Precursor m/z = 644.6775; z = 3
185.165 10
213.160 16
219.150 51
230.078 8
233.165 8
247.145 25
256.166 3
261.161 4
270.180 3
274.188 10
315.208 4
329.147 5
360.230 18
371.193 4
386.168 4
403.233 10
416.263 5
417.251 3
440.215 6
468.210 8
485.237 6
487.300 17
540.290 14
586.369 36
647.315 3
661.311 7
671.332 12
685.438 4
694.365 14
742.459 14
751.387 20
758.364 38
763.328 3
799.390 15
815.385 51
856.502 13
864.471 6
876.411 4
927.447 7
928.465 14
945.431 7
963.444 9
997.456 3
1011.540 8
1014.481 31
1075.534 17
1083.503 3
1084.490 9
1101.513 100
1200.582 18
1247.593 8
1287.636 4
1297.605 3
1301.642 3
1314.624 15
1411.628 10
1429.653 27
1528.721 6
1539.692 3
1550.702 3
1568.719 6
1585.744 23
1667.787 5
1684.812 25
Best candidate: FKENEDLSLNGVVALQR (0.90)
Precursor mass error: -0.3 ppm; Bond coverage: 9 of 16; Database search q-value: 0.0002; Taxon: Saccharomyces cerevisiae; Measured neutral mass: 1931.011 Da; Order taken from the database: F1-D6, L15-R17
Fragment annotation:
y3	416.26
y4	487.30
y5	586.37
y6	685.44
y7	742.46
b6	763.33
y8	856.50
b7	876.41
b8-H2O	945.43
b8	963.44
b11	1247.59

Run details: The analysed material came from Saccharomyces cerevisiae. Conditions of this sample: material: affinity pull-down eluate. Cleavage enzyme: trypsin. Spectrometer: Orbitrap Fusion Lumos. Fragment peaks have been charge-reduced to 1+ wherever their charge could be determined.